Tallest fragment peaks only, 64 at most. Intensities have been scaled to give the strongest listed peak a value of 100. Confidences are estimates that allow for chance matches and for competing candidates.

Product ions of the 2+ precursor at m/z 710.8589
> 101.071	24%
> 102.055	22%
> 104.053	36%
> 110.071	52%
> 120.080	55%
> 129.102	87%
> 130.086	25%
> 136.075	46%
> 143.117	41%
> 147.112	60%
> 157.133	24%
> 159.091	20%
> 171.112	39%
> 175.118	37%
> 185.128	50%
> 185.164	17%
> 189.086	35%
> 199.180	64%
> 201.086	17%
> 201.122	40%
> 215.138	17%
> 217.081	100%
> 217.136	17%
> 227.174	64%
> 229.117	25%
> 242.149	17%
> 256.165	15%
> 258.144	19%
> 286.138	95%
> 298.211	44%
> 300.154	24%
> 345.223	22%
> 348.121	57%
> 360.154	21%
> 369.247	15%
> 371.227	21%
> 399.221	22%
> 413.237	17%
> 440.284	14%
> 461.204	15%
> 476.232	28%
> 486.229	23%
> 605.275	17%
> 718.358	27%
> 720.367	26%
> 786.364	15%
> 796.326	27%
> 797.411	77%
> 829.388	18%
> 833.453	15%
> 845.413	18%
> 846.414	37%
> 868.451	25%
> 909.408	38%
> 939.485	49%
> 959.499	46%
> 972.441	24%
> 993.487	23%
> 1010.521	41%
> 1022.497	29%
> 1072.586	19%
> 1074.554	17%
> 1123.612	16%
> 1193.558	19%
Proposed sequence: SEMLLQLEAEEK isolated at M+1 (prob. 90%)
PTMs: none | Elemental formula: C60H102N14O23S | Theoretical neutral mass: 1418.6963 Da | Explained intensity: 32% | Backbone bonds with an ion: 8 of 11 | Order not shown by the fragments: S1-E2, A9-E11
Interpreted peaks: 101.071 -> imm(Q) | 102.055 -> imm(E) | 104.053 -> imm(M) | 129.102 -> y1-H2O | 130.086 -> y1-NH3 | 147.112 -> y1 | 189.086 -> a2 | 217.081 -> b2 | 258.144 -> y2-H2O | 348.121 -> b3 | 461.204 -> b4 | 476.232 -> y4 | 605.275 -> y5 | 718.358 -> y6 | 829.388 -> y7-NH3 | 846.414 -> y7 | 959.499 -> y8 | 1072.586 -> y9
Looks chimeric with: VADLLLYM(ox)HSKD, charge 2, m/z 710.86; its peaks: 171.112 -> b2 | 286.138 -> b3 | 399.221 -> b4 | 486.229 -> y4 | 796.326 -> y6 | 909.408 -> y7 | 1022.497 -> y8

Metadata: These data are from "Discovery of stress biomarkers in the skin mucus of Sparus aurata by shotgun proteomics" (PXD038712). Species sampled: Sparus aurata. Sample conditions: material: skin mucus; treatment: hypoxia. For digestion, trypsin was used. The spectra were recorded on Q Exactive.